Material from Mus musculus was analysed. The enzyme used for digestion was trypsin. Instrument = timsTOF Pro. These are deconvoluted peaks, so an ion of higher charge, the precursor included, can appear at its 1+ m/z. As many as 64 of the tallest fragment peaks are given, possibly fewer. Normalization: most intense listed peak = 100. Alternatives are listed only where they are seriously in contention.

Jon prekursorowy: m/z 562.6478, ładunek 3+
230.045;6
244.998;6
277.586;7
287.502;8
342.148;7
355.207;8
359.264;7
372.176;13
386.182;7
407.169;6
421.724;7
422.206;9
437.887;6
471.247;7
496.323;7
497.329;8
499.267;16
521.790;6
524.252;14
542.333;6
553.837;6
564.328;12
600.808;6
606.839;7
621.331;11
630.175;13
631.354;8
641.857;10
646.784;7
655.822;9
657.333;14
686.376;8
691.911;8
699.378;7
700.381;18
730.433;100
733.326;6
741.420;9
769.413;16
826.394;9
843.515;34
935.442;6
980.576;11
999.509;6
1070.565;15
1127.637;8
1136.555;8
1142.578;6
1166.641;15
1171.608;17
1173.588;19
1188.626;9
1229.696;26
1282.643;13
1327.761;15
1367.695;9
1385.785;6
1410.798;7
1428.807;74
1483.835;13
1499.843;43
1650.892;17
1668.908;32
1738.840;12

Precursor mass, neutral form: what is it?
The value is 1684.922 Da, the product of (m/z − 1.00728) and 3.

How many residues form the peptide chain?
It has 14 residues.

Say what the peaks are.
  359.264 y3
  496.323 y4
  730.433 y6
  843.515 y7
  980.576 y8
  1127.637 y9
  564.328 y9(2+)
  1327.761 y11
  1428.807 y12
  1499.843 y13
  422.206 b7(2+)
  1410.798 y12-H2O
  741.420 y13-H2O(2+)
  372.176 internal PHH
  386.182 internal TFH
  471.247 internal PHHV
  499.267 internal TFHL

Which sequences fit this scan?
WATVTFHLPHHVLK
Estimated confidence: 99%
Lower-ranked matches: none

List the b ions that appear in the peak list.
b7.